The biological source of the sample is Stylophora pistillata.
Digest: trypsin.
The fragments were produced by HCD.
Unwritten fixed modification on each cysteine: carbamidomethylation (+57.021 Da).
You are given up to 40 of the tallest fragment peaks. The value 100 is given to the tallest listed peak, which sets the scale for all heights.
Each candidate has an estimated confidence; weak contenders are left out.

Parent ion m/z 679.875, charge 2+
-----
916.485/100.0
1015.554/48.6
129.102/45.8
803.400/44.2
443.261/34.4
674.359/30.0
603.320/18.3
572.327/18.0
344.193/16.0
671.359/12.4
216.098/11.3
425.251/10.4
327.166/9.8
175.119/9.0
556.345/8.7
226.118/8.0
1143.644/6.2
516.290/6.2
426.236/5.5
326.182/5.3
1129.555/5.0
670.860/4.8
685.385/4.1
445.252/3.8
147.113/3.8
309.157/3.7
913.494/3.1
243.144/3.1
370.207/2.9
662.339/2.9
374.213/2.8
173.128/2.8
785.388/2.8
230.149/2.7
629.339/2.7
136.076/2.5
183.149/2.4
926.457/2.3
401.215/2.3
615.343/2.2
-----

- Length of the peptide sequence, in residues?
  Number of residues: 13.

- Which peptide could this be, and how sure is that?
  TNKVLEASAAAQR
Match confidence: very high, 99%
Lower-ranked matches: none close

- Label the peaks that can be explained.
  175.119 = y1; 216.098 = b2; 243.144 = NK internal; 326.182 = b3-H2O; 327.166 = b3-NH3; 344.193 = b3; 370.207 = b7-NH3 2+; 374.213 = y3; 425.251 = b4-H2O; 426.236 = b4-NH3; 443.261 = b4; 445.252 = y4; 516.290 = y5; 556.345 = b5; 572.327 = y11 2+; 603.320 = y6; 671.359 = parent-NH3 2+; 674.359 = y7; 685.385 = b6; 785.388 = y8-H2O; 803.400 = y8; 916.485 = y9; 1015.554 = y10; 1143.644 = y11